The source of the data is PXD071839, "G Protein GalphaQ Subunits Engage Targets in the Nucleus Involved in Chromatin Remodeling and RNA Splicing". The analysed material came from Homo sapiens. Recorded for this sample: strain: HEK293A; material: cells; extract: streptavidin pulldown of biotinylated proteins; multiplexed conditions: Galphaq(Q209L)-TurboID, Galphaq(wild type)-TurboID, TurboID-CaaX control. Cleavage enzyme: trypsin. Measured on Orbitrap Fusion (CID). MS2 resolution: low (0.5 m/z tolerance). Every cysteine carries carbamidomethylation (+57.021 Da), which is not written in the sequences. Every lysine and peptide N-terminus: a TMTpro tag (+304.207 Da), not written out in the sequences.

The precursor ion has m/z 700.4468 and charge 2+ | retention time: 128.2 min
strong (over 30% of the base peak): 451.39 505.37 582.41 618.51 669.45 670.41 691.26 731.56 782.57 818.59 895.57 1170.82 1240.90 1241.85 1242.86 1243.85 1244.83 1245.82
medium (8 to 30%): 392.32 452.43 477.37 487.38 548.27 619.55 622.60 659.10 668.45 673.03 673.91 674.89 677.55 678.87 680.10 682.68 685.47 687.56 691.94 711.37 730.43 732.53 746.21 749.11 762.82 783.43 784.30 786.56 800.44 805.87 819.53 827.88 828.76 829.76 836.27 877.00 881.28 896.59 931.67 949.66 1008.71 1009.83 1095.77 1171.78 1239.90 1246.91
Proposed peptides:
#1 SLLLSMK: 0.99
Formula: C51[13C]14H116N10[15N]4O16S
Mass error: +1.8 ppm
Intensity explained: 46%
Source protein: Centrosomal protein of 72 kDa (CEP72, Q9P209)
Residues: 532-538
Species: Homo sapiens
Neutral mass: 1398.879 Da
Peak annotations: 669.45 -> y3 | 618.51 -> b3 | 731.56 -> b4 | 782.57 -> y4 | 691.26 -> prec-H2O^2+ | 451.39 -> y1 | 818.59 -> b5 | 582.41 -> y2 | 670.41 -> y3 M+1 | 505.37 -> b2 | 895.57 -> y5 | 783.43 -> y4 M+1 | 392.32 -> b1 | 1008.71 -> y6 | 931.67 -> b6-H2O | 732.53 -> b4 M+1 | 619.55 -> b3 M+1 | 896.59 -> y5 M+1 | 819.53 -> b5 M+1 | 949.66 -> b6 | 1009.83 -> y6 M+1 | 487.38 -> b2-H2O | 477.37 -> a2 | 452.43 -> y1 M+1